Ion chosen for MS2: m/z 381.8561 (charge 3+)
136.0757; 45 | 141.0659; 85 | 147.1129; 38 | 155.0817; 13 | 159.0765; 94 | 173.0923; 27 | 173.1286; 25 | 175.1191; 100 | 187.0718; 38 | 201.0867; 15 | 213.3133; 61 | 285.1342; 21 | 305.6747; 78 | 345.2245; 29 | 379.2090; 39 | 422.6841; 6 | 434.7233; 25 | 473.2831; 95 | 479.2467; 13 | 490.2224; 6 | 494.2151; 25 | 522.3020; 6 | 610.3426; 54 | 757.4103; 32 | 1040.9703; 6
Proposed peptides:
  GEAEFHQAVR (0.99)
PTMs: none
Bond coverage: 6 of 9
Measured neutral mass: 1142.546 Da
Annotation:
136.0757; 45 = ? | 141.0659; 85 = ? | 147.1129; 38 = ? | 155.0817; 13 = ? | 159.0765; 94 = a2 | 173.0923; 27 = int EA-CO | 173.1286; 25 = ? | 175.1191; 100 = y1 | 187.0718; 38 = b2 | 201.0867; 15 = int EA | 213.3133; 61 = ? | 285.1342; 21 = int FH | 305.6747; 78 = y5²⁺ | 345.2245; 29 = y3 | 379.2090; 39 = y6²⁺ | 422.6841; 6 = ? | 434.7233; 25 = y7-H2O²⁺ | 473.2831; 95 = y4 | 479.2467; 13 = y8²⁺ | 490.2224; 6 = ? | 494.2151; 25 = ? | 522.3020; 6 = ? | 610.3426; 54 = y5 | 757.4103; 32 = y6 | 1040.9703; 6 = ?

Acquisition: The proteins were cleaved with trypsin. Acquisition instrument: Q Exactive.